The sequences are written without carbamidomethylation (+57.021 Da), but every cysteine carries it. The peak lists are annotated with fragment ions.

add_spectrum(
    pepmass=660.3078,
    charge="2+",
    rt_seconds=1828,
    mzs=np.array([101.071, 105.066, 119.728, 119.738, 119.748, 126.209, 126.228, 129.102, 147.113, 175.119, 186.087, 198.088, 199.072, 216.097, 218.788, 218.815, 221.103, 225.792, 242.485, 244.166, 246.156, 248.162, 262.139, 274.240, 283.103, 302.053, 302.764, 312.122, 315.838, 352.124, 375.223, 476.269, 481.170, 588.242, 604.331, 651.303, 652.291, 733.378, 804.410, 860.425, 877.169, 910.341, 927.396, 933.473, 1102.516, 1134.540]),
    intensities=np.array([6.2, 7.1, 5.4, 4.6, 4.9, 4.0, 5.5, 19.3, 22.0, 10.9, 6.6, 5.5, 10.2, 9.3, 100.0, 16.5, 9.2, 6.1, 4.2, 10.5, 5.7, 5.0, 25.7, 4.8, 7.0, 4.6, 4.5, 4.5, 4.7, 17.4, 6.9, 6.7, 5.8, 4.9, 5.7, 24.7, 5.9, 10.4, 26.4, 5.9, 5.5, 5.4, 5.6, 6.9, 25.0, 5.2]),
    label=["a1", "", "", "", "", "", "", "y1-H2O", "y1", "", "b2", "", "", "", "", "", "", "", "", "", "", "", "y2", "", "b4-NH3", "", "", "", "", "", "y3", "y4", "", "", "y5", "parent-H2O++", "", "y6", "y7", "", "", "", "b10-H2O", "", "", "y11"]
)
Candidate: QGGGSEAEQTIDK
Certainty: secure
Monoisotopic mass: 1318.6001 Da
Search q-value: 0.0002
Neutral mass: 1318.601 Da
Residues whose order the peaks leave open: Q1-G2, G3-E6

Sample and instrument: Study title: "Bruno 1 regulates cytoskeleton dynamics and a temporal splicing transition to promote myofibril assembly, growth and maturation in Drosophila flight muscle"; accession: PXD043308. The material is from Drosophila melanogaster. Experimental condition: material: flight muscle. Proteins were subjected to digestion with trypsin. The instrument in this experiment was Q Exactive HF; ions were fragmented by HCD.